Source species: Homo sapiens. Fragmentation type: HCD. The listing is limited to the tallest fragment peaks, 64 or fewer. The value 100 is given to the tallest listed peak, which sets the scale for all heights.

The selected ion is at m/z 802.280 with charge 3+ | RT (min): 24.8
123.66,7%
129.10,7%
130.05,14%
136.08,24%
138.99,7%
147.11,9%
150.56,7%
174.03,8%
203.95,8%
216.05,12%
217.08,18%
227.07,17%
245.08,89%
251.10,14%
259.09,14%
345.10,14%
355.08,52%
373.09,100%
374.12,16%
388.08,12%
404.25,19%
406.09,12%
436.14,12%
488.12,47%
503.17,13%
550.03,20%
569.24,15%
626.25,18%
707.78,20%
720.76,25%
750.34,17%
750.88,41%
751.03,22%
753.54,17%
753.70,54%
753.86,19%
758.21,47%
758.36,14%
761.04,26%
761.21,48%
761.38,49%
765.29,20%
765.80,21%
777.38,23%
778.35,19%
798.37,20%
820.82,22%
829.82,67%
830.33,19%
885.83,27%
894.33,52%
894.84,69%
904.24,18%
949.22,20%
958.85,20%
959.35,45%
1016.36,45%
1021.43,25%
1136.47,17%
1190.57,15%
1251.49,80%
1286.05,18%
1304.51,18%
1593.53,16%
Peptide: EDEDEEEDYDDDEEEDKEK
P(correct): 90%
Mods: none
Molecular formula: C94H133N21O53
Calculated mass: 2403.8358 Da
Share of listed intensity explained: 39%
Protein: Transcription initiation factor IIA subunit 1 (GTF2A1, P52655)
Residues: 283-301
Species: Homo sapiens
Precursor neutral mass: 2403.818 Da
Labelled peaks: [(147.11, "y1"), (404.25, "y3"), (1021.43, "y8"), (1136.47, "y9"), (1251.49, "y10"), (626.25, "y10²⁺"), (707.78, "y11²⁺"), (765.29, "y12²⁺"), (829.82, "y13²⁺"), (894.33, "y14²⁺"), (958.85, "y15²⁺"), (1016.36, "y16²⁺"), (245.08, "b2"), (374.12, "b3"), (129.10, "y1-H2O"), (820.82, "y13-H2O²⁺"), (885.83, "y14-NH3²⁺"), (227.07, "b2-H2O"), (217.08, "a2"), (136.08, "imm. Y"), (959.35, "y15²⁺ 13C")]